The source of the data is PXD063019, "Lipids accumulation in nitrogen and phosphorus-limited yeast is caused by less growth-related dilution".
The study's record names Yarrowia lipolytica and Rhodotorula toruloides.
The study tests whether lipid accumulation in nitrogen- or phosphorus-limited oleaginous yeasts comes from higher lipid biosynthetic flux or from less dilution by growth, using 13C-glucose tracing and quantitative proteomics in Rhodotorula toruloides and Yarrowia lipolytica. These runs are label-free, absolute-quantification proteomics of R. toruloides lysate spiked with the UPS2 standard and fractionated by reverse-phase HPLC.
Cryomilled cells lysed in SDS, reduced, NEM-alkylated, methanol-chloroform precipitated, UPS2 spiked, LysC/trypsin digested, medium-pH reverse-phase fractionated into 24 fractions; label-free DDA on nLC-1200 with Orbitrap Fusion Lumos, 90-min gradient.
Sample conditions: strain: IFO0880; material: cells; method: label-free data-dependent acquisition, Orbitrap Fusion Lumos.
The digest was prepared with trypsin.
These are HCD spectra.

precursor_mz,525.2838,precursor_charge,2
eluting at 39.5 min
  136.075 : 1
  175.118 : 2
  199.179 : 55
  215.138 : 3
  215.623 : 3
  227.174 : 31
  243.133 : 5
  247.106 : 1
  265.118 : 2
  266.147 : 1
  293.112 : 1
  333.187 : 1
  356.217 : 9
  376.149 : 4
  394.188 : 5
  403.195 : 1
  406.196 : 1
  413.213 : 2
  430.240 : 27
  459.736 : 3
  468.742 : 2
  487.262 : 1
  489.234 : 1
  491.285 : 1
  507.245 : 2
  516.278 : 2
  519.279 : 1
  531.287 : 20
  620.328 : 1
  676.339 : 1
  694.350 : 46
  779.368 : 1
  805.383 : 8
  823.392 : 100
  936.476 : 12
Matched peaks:
175.118 y1
333.187 y3
430.240 y4
215.623 y4^2
531.287 y5
266.147 y5^2
694.350 y6
823.392 y7
936.476 y8
468.742 y8^2
227.174 b2
356.217 b3
519.279 b4
620.328 b5
413.213 y4-NH3
676.339 y6-H2O
805.383 y7-H2O
403.195 y7-H2O^2
459.736 y8-H2O^2
199.179 a2
491.285 a4
516.278 precursor-H2O^2
215.138 int. LE-CO
243.133 int. LE
247.106 int. YT-H2O
265.118 int. YT
293.112 int. EY
406.196 int. LEY
507.245 int. LEYT
136.075 imm Y
Top candidate: LLEYTPSAR (99%)
Modified residues: none; Elemental formula: C47H76N12O15; Calculated monoisotopic mass: 1048.5553 Da; Precursor error: -2.2 ppm; Matched intensity: 97%; Bond coverage: 7 of 8; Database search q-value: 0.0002